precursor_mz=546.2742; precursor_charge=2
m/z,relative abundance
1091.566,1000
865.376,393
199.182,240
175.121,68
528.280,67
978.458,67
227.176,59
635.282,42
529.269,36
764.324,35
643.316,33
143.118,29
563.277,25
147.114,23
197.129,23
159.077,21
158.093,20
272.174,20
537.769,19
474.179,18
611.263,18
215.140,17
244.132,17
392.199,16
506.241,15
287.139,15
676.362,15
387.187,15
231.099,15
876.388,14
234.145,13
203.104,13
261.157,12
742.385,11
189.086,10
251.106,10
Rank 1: IITEENMNK (0.99)
Molecular formula: C45H78N12O17S
Backbone bonds with an ion: 8 of 8
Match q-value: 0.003
Peptide ends: one end was not made by the enzyme
Order not shown by the fragments: none
Peak labels: 147.114: y1 | 199.182: a2 | 227.176: b2 | 244.132: y2-NH3 | 261.157: y2 | 392.199: y3 | 506.241: y4 | 537.769: p-NH3 2+ | 635.282: y5 | 764.324: y6 | 865.376: y7 | 978.458: y8

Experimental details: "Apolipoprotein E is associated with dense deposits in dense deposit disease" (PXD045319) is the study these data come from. Material from Homo sapiens was analysed. Enzyme used for proteolysis: trypsin.